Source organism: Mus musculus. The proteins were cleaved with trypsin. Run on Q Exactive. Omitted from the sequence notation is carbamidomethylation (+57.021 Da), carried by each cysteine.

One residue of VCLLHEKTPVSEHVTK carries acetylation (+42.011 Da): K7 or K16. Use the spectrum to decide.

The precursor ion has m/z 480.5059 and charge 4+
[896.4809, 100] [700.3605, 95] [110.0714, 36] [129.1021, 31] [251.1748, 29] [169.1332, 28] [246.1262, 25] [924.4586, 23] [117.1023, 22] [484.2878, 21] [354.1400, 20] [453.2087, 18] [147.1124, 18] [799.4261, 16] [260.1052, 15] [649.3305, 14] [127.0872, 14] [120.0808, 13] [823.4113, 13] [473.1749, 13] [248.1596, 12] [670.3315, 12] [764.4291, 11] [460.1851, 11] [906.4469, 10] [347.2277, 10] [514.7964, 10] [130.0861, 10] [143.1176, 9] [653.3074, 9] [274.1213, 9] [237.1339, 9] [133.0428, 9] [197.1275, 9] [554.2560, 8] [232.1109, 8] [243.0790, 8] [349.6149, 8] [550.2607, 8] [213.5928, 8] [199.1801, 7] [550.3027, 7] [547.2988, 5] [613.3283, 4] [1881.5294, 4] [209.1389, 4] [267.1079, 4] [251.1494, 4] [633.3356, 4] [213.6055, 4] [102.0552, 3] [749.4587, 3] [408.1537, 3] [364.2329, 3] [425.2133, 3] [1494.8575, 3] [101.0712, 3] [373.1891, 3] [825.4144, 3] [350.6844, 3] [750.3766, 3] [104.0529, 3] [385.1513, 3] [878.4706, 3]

y4 at 484.2878, y6 at 700.3605 and y8 at 896.4809 can be matched with the modification on K7, but not with it on K16. The answer is K7, corresponding to VCLLHEK(+42.01)TPVSEHVTK.

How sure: 0.99
Explained peaks: 147.1124: y1, 248.1596: y2, 347.2277: y3, 484.2878: y4, 613.3283: y5, 700.3605: y6, 350.6844: y6^2, 799.4261: y7, 896.4809: y8, 260.1052: b2, 373.1891: b3, 129.1021: y1-H2O, 130.0861: y1-NH3, 878.4706: y8-H2O, 232.1109: a2, 169.1332: int. PV-CO, 197.1275: int. PV, 209.1389: int. HV-CO, 237.1339: int. HV, 246.1262: int. CL-CO, 251.1494: int. LH, 267.1079: int. HE, 274.1213: int. CL, 354.1400: int. SEH, 364.2329: int. LLH, 453.2087: int. VSEH, 550.2607: int. PVSEH, 649.3305: int. PVSEHV, 102.0552: Imm-E, 110.0714: Imm-H, 133.0428: Imm-C(cam), 143.1176: Imm-K(ac)